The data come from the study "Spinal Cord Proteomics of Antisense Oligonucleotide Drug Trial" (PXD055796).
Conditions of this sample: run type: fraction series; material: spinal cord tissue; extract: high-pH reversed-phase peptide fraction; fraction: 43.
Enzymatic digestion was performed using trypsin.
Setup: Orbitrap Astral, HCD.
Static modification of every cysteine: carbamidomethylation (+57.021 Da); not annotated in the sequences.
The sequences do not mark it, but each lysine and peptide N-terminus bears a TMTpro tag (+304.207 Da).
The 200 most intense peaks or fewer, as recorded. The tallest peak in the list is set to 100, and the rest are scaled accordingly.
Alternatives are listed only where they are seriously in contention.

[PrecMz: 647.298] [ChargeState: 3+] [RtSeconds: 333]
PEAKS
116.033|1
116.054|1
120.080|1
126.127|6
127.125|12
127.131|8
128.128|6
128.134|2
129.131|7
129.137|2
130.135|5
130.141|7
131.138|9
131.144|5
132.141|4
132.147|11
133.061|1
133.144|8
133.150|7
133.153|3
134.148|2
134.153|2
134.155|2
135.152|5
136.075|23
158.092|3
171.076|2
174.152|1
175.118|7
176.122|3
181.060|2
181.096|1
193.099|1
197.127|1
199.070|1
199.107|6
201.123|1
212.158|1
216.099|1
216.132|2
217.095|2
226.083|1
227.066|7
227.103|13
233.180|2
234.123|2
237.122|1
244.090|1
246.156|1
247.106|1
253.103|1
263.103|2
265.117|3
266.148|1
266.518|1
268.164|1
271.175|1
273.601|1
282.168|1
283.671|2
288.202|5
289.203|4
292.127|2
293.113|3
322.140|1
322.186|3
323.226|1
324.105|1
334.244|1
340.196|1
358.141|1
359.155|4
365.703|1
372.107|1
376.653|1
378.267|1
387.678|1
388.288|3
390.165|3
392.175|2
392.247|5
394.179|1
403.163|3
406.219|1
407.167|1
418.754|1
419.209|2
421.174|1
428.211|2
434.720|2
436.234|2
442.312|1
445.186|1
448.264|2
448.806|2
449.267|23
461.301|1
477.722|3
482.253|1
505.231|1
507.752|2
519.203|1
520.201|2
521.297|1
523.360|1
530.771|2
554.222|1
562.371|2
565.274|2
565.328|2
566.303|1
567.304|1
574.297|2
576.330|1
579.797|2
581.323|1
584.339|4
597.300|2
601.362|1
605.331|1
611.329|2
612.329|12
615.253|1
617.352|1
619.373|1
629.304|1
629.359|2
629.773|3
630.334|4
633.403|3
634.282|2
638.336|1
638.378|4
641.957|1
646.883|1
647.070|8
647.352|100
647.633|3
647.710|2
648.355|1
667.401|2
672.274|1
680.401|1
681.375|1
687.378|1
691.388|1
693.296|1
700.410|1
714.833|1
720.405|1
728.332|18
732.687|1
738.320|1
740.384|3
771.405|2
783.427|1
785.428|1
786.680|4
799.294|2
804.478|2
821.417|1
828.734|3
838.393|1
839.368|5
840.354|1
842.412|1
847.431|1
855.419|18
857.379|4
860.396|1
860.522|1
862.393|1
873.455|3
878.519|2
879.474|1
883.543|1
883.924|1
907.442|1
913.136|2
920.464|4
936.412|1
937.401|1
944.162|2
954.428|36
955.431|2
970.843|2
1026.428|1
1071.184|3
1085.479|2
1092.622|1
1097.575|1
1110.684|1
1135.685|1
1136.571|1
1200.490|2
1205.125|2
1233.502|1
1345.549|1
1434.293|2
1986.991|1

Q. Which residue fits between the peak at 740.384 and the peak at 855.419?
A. The gap amounts to 115.035; the matching residue is aspartate (D) at residue mass 115.027.

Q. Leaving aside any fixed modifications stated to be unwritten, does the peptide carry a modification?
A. No modifications to list.

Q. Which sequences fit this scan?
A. SGYQDMPEYENFR
Probability correct: 99%
Lower-ranked matches: none in contention

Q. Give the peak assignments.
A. 120.080 (imm(F)) | 126.127 (reporter ion) | 127.125 (reporter ion) | 127.131 (reporter ion) | 128.128 (reporter ion) | 128.134 (reporter ion) | 129.131 (reporter ion) | 129.137 (reporter ion) | 130.135 (reporter ion) | 130.141 (reporter ion) | 131.138 (reporter ion) | 131.144 (reporter ion) | 132.141 (reporter ion) | 132.147 (reporter ion) | 133.144 (reporter ion) | 133.150 (reporter ion) | 133.153 (reporter ion) | 134.148 (reporter ion) | 134.153 (reporter ion) | 134.155 (reporter ion) | 135.152 (reporter ion) | 136.075 (imm(Y)) | 158.092 (y1-NH3) | 175.118 (y1) | 199.107 (PE-CO internal) | 216.099 (QD-CO internal) | 227.103 (PE internal) | 244.090 (QD internal) | 265.117 (EY-CO internal) | 292.127 (YQ internal) | 293.113 (EY internal) | 322.186 (y2) | 358.141 (MPE internal) | 390.165 (PEY internal) | 392.247 (b1) | 419.209 (y3-NH3) | 436.234 (y3) | 449.267 (b2) | 477.722 (y7^2) | 519.203 (PEYE internal) | 554.222 (YENF internal) | 565.274 (y4) | 584.339 (a3) | 612.329 (b3) | 728.332 (y5) | 740.384 (b4) | 838.393 (b5-NH3) | 839.368 (y6-H2O) | 840.354 (y6-NH3) | 855.419 (b5) | 857.379 (y6) | 936.412 (y7-H2O) | 937.401 (y7-NH3) | 954.428 (y7) | 955.431 (y7 isotope) | 1085.479 (y8) | 1200.490 (y9)